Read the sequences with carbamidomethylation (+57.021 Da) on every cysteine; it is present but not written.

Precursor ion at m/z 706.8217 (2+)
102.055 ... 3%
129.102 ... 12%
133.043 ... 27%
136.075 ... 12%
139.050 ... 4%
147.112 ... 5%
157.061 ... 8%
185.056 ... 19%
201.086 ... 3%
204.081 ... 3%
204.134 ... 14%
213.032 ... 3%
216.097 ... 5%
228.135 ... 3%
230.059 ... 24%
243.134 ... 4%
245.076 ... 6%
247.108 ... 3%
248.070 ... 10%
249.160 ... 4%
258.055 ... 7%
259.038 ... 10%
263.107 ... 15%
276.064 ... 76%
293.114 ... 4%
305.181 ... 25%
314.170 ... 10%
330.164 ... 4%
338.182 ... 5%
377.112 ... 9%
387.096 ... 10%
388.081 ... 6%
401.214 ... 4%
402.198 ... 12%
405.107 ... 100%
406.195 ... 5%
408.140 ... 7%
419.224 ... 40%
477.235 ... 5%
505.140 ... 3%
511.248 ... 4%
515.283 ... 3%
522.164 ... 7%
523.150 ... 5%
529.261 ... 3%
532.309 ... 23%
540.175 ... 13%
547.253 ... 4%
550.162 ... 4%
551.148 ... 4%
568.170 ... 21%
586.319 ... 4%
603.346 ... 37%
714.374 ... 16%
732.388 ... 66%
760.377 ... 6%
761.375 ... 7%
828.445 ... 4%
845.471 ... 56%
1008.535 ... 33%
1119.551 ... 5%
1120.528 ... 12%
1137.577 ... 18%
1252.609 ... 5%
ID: CDEYIEALNTGK, 99%
Elemental formula: C59H93N15O23S | Monoisotopic mass: 1411.6289 Da | Precursor mass error: -0.1 ppm | Share of listed intensity explained: 81% | Bonds covered: 11 of 11 | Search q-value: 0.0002
Ion assignments:
102.055 ... 3% imm. E
129.102 ... 12% y1-H2O+
133.043 ... 27% a1+
136.075 ... 12% imm. Y
139.050 ... 4% ?
147.112 ... 5% y1+
157.061 ... 8% ?
185.056 ... 19% ?
201.086 ... 3% internal-EA
204.081 ... 3% ?
204.134 ... 14% y2+
213.032 ... 3% ?
216.097 ... 5% internal-NT
228.135 ... 3% internal-LN
230.059 ... 24% ?
243.134 ... 4% internal-IE
245.076 ... 6% internal-DE
247.108 ... 3% ?
248.070 ... 10% a2+
249.160 ... 4% ?
258.055 ... 7% b2-H2O+
259.038 ... 10% ?
263.107 ... 15% ?
276.064 ... 76% b2+
293.114 ... 4% internal-EY
305.181 ... 25% y3+
314.170 ... 10% internal-IEA
330.164 ... 4% ?
338.182 ... 5% ?
377.112 ... 9% a3+
387.096 ... 10% b3-H2O+
388.081 ... 6% ?
401.214 ... 4% y4-H2O+
402.198 ... 12% y4-NH3+
405.107 ... 100% b3+
406.195 ... 5% internal-EYI
408.140 ... 7% internal-DEY
419.224 ... 40% y4+
477.235 ... 5% internal-YIEA
505.140 ... 3% ?
511.248 ... 4% ?
515.283 ... 3% y5-NH3+
522.164 ... 7% ?
523.150 ... 5% ?
529.261 ... 3% ?
532.309 ... 23% y5+
540.175 ... 13% a4+
547.253 ... 4% ?
550.162 ... 4% b4-H2O+
551.148 ... 4% ?
568.170 ... 21% b4+
586.319 ... 4% y6-NH3+
603.346 ... 37% y6+
714.374 ... 16% y7-H2O+
732.388 ... 66% y7+
760.377 ... 6% ?
761.375 ... 7% ?
828.445 ... 4% y8-NH3+
845.471 ... 56% y8+
1008.535 ... 33% y9+
1119.551 ... 5% ?
1120.528 ... 12% ?
1137.577 ... 18% y10+
1252.609 ... 5% y11+

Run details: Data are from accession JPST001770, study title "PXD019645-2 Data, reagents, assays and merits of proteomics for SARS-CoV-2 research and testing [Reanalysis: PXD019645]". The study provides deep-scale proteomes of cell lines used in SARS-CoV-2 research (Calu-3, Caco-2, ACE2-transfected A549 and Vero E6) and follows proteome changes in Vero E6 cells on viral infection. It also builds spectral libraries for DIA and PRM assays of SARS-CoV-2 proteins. Digestion was done with trypsin. The spectra were recorded on Orbitrap Fusion Lumos.